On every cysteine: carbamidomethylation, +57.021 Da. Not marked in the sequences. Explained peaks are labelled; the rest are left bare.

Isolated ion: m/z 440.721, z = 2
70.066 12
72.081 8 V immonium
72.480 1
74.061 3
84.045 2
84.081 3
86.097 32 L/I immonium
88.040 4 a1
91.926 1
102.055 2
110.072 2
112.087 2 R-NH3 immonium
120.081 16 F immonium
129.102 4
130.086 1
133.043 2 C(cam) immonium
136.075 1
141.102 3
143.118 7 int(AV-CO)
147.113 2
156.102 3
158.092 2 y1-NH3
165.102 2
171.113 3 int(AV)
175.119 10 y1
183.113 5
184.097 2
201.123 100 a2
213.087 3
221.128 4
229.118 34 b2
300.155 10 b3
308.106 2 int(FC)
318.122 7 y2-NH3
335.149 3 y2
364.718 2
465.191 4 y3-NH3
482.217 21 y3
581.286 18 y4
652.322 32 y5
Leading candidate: DLAVFCR (confidence 0.99)
Formula: C38H61N11O11S
Share of listed intensity explained: 85%
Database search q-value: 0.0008
Neutral mass: 879.427 Da

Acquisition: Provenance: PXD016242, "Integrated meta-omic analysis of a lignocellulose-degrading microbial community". The sample: organism: SEM1b microbial consortium (Ruminiclostridium thermocellum, Coprothermobacter proteolyticus, Methanothermobacter thermautotrophicus and others); material: cells from culture; medium: spruce cellulose medium; time: 13 h. The protein sample was treated with trypsin for digestion. The fragmentation method was HCD, and the measurements were made on Q Exactive.